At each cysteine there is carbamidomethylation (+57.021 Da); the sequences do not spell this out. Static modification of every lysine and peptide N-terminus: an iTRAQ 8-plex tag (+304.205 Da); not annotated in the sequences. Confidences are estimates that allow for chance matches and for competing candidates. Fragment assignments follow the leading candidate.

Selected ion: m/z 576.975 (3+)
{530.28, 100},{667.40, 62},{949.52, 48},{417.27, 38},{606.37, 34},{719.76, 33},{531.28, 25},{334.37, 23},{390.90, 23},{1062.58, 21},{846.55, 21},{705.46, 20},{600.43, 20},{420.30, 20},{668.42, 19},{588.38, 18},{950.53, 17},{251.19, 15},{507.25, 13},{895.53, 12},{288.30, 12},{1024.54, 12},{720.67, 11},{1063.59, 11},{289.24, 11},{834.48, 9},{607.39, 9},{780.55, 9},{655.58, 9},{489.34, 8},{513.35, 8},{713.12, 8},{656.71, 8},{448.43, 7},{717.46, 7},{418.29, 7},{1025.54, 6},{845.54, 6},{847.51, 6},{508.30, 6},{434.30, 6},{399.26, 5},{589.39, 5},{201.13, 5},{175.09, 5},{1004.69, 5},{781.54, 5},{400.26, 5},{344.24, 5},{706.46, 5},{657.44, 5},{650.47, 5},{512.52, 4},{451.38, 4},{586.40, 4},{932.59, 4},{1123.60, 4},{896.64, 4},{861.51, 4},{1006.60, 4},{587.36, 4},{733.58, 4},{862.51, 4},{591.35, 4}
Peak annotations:
* 175.09 = y1
* 334.37 = y5²⁺
* 390.90 = y6²⁺
* 399.26 = y3-H2O
* 417.27 = y3
* 418.29 = y3 iso1
* 420.30 = b1
* 448.43 = y7²⁺
* 489.34 = b2-H2O
* 507.25 = b2
* 508.30 = b2 iso1
* 530.28 = y4
* 531.28 = y4 iso1
* 588.38 = b3-H2O
* 589.39 = b3-H2O iso1
* 591.35 = b8-H2O²⁺
* 600.43 = b8²⁺
* 606.37 = b3
* 607.39 = b3 iso1
* 650.47 = y5-NH3
* 655.58 = y11²⁺
* 667.40 = y5
* 668.42 = y5 iso1
* 705.46 = b4
* 706.46 = b4 iso1
* 780.55 = y6
* 781.54 = y6 iso1
* 834.48 = b5
* 895.53 = y7
* 896.64 = y7 iso1
* 949.52 = b6
* 950.53 = b6 iso1
* 1024.54 = y8
* 1025.54 = y8 iso1
* 1062.58 = b7
* 1063.59 = b7 iso1
* 1123.60 = y9
Sequence: DSVVEDLHLQNR (secure)
PTMs: only the fixed ones | Chemical formula: C66[13C]7H121N22[15N]O25

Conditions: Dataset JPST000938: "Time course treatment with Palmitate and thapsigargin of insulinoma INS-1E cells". Taxonomy: Rattus rattus. Sample details: material: INS-1E insulinoma cells; strain: INS-1E. The sample was digested using trypsin. Fragmentation: CID; instrument: LTQ Orbitrap Velos. Fragment tolerance: 0.5 m/z.